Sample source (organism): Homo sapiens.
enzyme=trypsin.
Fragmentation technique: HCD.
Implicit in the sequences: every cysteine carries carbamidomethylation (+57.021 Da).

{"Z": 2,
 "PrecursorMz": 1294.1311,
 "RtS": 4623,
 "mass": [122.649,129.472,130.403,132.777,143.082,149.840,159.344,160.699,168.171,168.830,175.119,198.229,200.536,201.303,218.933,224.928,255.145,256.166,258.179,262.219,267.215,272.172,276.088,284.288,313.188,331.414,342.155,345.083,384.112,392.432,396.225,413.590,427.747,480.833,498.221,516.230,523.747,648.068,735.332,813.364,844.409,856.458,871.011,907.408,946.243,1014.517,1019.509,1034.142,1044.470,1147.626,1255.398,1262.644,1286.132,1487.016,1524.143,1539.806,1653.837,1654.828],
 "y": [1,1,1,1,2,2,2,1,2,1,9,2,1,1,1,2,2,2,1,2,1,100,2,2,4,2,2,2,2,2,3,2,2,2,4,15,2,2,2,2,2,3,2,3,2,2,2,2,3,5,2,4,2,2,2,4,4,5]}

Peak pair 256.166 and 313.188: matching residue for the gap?
The gap equals 57.022 and corresponds to glycine (G), which has a residue mass of 57.021.

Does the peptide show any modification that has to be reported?
Yes. To be listed: carbamylation on the N-terminus.

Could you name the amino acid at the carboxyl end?
Arginine, written R.

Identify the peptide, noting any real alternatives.
(+43.01)-VLGTEDLYDYIDKYNIELDPR, probability 99%

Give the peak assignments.
b1	143.082
y1	175.119
y2-NH3	255.145
b2	256.166
y2	272.172
b3	313.188
b4-H2O	396.225
y7	856.458
y8	1019.509
y9	1147.626
y10	1262.644
y13	1653.837
y13 isotope	1654.828

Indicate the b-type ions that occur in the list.
b1, b2 and b3.

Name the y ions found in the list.
y1, y2, y7, y8, y9, y10 and y13.